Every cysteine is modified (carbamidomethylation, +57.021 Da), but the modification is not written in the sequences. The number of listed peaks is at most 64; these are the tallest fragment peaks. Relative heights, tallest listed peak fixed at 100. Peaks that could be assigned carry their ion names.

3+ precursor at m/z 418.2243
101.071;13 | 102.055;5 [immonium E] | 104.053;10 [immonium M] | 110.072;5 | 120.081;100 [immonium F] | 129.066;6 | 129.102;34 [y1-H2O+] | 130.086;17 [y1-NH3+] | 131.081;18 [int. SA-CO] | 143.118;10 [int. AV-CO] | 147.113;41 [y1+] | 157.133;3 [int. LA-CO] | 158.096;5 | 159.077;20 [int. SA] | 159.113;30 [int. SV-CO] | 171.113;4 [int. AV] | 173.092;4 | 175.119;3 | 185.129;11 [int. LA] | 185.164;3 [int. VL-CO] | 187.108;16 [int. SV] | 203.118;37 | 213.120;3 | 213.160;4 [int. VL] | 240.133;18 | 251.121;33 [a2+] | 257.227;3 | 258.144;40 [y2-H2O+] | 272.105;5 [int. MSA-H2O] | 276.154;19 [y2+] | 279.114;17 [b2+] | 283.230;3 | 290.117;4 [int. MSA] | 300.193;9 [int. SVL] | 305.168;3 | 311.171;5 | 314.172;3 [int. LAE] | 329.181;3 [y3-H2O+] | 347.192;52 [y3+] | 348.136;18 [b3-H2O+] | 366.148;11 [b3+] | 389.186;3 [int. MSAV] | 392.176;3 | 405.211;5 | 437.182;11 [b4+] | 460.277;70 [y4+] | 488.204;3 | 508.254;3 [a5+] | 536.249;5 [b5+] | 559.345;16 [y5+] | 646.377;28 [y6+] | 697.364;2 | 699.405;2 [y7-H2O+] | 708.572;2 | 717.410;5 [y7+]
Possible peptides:
* FMSAVASVLAEK: 0.99
Modifications: none
Molecular formula: C56H93N13O17S
Calculated mass: 1251.6533 Da
Mass error: -1.8 ppm
Backbone bonds with an ion: 10 of 11
Measured neutral mass: 1251.651 Da
Residues the ladder does not order: F1-M2

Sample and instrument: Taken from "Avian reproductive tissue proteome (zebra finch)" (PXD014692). Sample species: Taeniopygia guttata. Sample conditions: run type: fraction series; extract: RIPA buffer protein extract, SDS-PAGE in-gel tryptic digest. The protease here was trypsin. Fragmentation: HCD; instrument: Q Exactive.